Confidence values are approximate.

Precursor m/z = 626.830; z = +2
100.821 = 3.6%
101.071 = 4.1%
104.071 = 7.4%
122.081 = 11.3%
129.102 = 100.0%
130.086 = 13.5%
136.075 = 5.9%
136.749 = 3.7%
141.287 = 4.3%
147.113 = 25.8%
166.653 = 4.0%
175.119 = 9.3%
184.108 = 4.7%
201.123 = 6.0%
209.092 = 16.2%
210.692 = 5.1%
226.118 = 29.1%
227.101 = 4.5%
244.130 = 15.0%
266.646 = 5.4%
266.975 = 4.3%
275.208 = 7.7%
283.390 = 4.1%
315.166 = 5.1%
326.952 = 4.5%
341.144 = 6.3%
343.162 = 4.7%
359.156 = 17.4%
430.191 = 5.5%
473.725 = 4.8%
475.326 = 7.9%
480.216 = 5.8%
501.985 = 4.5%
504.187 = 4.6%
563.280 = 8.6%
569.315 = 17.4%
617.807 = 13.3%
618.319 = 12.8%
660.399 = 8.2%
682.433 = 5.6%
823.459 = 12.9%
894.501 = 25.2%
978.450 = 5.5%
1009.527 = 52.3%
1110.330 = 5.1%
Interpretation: DKDAYNASLKK (secure)
Elemental formula: C54H89N15O19 | Intensity explained: 72% | Backbone bonds with an ion: 8 of 10 | Measured neutral mass: 1251.645 Da | Residues whose order the peaks leave open: N6-A7, S8-L9
Marked peaks: 129.10: y1-H2O | 130.09: y1-NH3 | 136.08: Y immonium | 147.11: y1 | 201.12: internal SL | 226.12: b2-H2O | 227.10: b2-NH3 | 244.13: b2 | 275.21: y2 | 315.17: internal KDA | 341.14: b3-H2O | 359.16: b3 | 430.19: b4 | 475.33: y4 | 569.32: y10++ | 618.32: precursor-NH3++ | 660.40: y6 | 823.46: y7 | 894.50: y8 | 978.45: b9 | 1009.53: y9

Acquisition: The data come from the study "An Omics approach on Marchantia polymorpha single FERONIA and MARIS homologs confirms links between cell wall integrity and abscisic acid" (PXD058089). The sample derives from Marchantia polymorpha. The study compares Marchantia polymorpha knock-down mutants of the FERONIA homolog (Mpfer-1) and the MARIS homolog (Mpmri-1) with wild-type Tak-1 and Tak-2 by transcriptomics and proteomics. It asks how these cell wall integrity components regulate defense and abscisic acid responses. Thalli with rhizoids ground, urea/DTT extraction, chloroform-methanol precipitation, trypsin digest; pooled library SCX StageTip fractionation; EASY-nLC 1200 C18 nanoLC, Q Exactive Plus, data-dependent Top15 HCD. Proteolysis was carried out with trypsin. Acquired on Q Exactive Plus with HCD.